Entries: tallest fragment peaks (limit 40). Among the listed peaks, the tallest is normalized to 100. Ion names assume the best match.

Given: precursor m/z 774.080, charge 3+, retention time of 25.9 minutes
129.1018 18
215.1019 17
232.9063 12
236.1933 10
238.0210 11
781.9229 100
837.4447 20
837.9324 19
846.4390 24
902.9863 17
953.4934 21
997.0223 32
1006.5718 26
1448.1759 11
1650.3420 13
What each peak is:
781.92	y14++
997.02	y18++
1006.57	y9+
846.44	y15++
953.49	y17++
837.44	b8-H2O+
837.93	y15-NH3++
129.10	y1-H2O+
902.99	y16++
215.10	b2+
Putative IDs: {"VDLSTLEPLTAC[+71.0371]PHSPDKVVK": "35%", "another sequence or form": "65%"}
Measured neutral mass: 2319.218 Da

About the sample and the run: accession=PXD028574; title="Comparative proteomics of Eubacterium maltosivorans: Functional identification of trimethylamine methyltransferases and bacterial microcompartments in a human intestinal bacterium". This sample is of Eubacterium maltosivorans origin. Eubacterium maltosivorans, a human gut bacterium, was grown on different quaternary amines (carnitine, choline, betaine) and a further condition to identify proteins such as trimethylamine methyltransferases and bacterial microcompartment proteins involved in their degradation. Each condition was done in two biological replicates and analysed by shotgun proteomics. Sample details: material: cells; medium: basal medium with 2.5 g/L peptone and 2.5 g/L yeast extract; time: late exponential phase. The protease used was trypsin. The mass spectrometer used was Orbitrap Exploris 480, with HCD as the fragmentation method.